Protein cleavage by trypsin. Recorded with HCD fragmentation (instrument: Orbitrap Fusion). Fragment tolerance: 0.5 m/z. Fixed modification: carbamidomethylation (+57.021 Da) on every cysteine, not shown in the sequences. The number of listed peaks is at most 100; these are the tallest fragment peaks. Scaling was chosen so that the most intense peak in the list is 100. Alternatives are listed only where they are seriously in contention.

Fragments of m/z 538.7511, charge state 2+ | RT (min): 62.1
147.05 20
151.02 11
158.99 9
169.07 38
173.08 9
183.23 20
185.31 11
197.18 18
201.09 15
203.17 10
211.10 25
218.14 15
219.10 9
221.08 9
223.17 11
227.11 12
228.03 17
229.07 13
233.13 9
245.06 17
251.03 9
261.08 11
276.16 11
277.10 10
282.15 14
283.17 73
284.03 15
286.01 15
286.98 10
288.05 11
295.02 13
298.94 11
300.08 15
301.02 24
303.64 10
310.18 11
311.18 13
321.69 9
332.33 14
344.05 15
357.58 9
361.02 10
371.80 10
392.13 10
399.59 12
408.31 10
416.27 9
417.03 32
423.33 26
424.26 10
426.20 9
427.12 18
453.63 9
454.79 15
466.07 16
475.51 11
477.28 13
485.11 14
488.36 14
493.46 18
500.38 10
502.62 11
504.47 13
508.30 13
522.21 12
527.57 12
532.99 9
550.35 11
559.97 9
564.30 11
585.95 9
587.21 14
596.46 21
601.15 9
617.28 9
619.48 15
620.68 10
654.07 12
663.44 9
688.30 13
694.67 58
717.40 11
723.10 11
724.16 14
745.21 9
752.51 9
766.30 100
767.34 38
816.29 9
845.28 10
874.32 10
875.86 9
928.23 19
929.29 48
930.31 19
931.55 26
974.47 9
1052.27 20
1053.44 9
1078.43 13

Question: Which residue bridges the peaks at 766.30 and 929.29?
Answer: Difference 162.99, in line with tyrosine (Y) (residue mass 163.06).

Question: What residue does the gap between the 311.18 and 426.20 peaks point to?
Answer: The gap equals 115.02 and corresponds to aspartate (D), which has a residue mass of 115.03.

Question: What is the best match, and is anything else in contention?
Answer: FYDEVFEK (prob. 98%)

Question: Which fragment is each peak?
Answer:
147.05	y1
276.16	y2
522.21	y4
766.30	y6
929.29	y7
311.18	b2
426.20	b3
283.17	a2
767.34	y6 isotope